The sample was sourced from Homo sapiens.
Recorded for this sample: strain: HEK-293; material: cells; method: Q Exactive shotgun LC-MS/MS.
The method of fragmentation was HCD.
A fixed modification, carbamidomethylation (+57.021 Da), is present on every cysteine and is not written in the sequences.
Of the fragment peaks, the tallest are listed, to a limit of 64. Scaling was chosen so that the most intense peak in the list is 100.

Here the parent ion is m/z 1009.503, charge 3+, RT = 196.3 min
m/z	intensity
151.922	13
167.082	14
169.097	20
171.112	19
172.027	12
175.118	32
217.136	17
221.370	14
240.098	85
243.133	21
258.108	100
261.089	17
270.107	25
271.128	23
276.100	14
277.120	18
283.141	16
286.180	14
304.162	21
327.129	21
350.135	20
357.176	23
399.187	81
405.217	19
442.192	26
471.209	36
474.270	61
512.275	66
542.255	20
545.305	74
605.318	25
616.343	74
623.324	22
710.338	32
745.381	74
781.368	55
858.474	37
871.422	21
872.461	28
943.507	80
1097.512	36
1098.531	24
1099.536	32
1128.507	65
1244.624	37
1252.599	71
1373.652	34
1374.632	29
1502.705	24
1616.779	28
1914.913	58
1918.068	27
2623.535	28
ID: (ac)-VEQLDTAVITPAMLEEEEQLEAAGLER, firm, 99%
Modified residues: acetylation on the N-terminus
Theoretical neutral mass: 3025.4802 Da
Explained intensity: 57%
From protein: Lymphoid-specific helicase (HELLS, Q9NRZ9)
Interpreted peaks: internal-PA at 169.097, internal-AV at 171.112, y1 at 175.118, internal-EQ-H2O at 240.098, a2 at 243.133, internal-EQ at 258.108, b2 at 271.128, y2 at 304.162, internal-QLD at 357.176, b3 at 399.187, y4 at 474.270, b4 at 512.275, y5 at 545.305, y6 at 616.343, b6-H2O at 710.338, y7 at 745.381, b7-H2O at 781.368, y8 at 858.474, y10-NH3 at 1098.531, y11 at 1244.624, y12 at 1373.652, y13 at 1502.705, y17 at 1914.913